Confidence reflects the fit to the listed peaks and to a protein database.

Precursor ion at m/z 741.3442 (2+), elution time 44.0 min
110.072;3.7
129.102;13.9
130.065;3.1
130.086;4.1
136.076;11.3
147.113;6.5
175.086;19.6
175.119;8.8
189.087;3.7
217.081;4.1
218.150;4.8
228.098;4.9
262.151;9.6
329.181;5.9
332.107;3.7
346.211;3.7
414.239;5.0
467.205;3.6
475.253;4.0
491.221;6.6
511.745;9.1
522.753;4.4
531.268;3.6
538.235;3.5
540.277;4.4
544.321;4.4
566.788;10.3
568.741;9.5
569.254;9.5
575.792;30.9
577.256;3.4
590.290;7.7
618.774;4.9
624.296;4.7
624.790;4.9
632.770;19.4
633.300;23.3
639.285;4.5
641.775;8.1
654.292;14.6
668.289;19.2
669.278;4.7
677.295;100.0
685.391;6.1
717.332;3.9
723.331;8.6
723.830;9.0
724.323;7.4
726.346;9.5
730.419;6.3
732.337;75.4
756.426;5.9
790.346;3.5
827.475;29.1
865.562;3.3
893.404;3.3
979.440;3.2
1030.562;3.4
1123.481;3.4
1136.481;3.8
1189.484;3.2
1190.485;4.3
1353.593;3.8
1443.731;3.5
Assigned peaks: no assignments
Match: no reliable match
Precursor neutral mass: 1480.674 Da

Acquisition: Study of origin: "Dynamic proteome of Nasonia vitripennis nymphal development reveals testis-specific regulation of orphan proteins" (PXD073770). Sample: Nasonia vitripennis. The digest was prepared with trypsin. Acquisition instrument: Q Exactive HF.